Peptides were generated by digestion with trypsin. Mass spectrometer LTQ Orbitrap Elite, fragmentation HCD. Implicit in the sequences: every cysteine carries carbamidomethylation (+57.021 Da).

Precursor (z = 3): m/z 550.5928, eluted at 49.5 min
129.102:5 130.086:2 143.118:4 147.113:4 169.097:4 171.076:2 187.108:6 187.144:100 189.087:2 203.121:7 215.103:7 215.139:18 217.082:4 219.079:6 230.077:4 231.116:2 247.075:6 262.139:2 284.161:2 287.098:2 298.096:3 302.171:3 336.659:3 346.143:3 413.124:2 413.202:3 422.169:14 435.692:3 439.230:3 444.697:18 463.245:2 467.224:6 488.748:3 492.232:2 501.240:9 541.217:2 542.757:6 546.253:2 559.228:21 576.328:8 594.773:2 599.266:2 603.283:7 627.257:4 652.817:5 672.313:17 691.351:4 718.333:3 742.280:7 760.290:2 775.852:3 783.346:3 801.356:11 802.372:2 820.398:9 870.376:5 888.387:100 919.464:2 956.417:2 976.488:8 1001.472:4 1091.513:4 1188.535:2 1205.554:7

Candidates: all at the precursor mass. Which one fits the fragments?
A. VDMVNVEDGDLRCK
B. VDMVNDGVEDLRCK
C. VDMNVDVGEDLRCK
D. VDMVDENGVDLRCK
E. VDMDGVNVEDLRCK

B, peptide VDMVNDGVEDLRCK. Totals of matched b and y ions: 14 for A, 17 for B, 15 for C, 12 for D and 12 for E.

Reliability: firm, 99%
Ions assigned:
- 129.102: y1-H2O
- 130.086: y1-NH3
- 147.113: y1
- 187.108: a2
- 215.103: b2
- 287.098: int. NDG
- 346.143: b3
- 463.245: y3
- 488.748: y8²⁺
- 576.328: y4
- 594.773: y10-NH3²⁺
- 603.283: y10²⁺
- 652.817: y11²⁺
- 672.313: b12²⁺
- 691.351: y5
- 718.333: y12²⁺
- 775.852: y13²⁺
- 820.398: y6
- 919.464: y7
- 976.488: y8
- 1091.513: y9
- 1188.535: y10-NH3
- 1205.554: y10